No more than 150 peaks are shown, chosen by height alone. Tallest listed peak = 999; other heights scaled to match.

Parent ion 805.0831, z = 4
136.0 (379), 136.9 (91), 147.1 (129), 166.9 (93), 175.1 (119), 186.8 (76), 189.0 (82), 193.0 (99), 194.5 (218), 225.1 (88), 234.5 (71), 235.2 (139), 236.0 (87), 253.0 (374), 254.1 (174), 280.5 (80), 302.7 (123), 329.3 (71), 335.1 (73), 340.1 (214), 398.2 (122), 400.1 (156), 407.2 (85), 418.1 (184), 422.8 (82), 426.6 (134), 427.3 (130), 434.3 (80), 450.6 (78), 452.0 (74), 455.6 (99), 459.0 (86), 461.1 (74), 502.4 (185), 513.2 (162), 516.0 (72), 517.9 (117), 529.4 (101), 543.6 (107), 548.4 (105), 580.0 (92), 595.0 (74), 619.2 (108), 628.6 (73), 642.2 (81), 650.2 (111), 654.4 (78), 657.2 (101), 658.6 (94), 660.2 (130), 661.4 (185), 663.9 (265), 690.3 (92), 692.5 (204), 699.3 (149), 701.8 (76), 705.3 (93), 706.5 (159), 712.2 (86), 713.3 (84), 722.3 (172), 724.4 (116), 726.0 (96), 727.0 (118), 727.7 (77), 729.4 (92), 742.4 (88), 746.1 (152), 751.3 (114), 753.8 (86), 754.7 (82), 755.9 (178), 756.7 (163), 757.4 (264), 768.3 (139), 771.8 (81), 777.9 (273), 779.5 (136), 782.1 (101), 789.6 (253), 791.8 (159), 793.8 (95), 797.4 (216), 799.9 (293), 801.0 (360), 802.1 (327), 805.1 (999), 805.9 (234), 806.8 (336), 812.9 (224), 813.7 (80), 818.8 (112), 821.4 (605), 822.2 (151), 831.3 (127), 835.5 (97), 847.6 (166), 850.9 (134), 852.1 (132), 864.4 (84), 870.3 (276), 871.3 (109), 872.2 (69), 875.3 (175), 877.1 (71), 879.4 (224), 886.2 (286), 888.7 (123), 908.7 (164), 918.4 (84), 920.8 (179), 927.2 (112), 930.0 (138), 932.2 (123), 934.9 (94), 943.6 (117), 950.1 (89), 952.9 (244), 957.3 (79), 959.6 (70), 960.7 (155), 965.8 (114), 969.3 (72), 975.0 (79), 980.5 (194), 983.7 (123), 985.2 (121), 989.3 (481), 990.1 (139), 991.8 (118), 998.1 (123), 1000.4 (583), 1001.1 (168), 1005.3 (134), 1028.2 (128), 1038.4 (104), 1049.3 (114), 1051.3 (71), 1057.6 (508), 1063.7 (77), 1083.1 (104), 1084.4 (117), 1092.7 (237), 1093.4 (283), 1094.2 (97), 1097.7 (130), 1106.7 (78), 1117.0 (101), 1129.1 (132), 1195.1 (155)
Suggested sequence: DHSTGGGNSGYADNNESNNHWNNSQGDGRR
Reliability: secure
Mods: none | Precursor error: +1.8 ppm | Share of listed intensity explained: 21% | Cleavages seen: 11 of 29 | From protein: Caprin homolog (Capr, Q9I7D3) | Neutral mass: 3216.303 Da | Order taken from the database: D1-H2, T4-G10, S17-N19, H20-W21, N22-R29
Peaks accounted for: 136.0 = imm Y, 175.1 = y1, 253.0 = b2, 340.1 = b3, 502.4 = y9++, 663.9 = y11++, 724.4 = b15++, 821.4 = y14++, 870.3 = b10, 871.3 = b10 M+1, 886.2 = y15++, 989.3 = y28+++, 1000.4 = y17++, 1057.6 = y18++, 1093.4 = y19++

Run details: Species listed for the study: Drosophila melanogaster and Homo sapiens. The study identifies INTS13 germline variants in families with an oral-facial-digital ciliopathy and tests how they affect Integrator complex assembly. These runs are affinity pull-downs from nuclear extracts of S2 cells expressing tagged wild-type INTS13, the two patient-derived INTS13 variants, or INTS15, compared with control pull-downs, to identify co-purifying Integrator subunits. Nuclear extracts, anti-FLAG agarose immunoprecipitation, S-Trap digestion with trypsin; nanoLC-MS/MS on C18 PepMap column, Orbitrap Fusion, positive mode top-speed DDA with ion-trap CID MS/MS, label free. Recorded for this sample: strain: S2. Digestion: trypsin. The instrument in this experiment was Orbitrap Fusion. Fragment tolerance: 0.5 m/z.